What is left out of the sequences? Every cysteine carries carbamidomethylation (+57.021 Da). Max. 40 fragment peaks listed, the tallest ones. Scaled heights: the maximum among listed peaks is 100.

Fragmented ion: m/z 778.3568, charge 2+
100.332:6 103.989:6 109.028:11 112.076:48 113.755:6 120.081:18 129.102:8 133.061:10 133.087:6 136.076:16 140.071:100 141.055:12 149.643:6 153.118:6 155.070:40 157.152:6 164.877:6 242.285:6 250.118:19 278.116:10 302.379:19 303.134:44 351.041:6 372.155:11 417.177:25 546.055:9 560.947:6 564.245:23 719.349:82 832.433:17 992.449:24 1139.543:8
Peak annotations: {"y6": 719.349, "y7 +L": 832.433, "y9 +FC": 1139.543, "b1 +(ac)-P": 140.071, "b2 +Y": 303.134, "b3 +N": 417.177, "b4 +F": 564.245, "a1": 112.076, "internal-YN-CO": 250.118, "internal-YN": 278.116, "immonium F": 120.081, "immonium Y": 136.076}
Sequence: (ac)-PYNFCLPSLSCR
Confidence in the match: almost certain, 99%
Competing matches: none found
Elemental formula: C68H102N18O20S2 | Theoretical neutral mass: 1554.6959 Da | Intensity explained: 66% | Observed mass: 1554.699 Da

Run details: Proteolytic enzyme: trypsin. Tandem mass spectra were obtained on Orbitrap Fusion. Note that fragments of known charge are reported as if singly charged.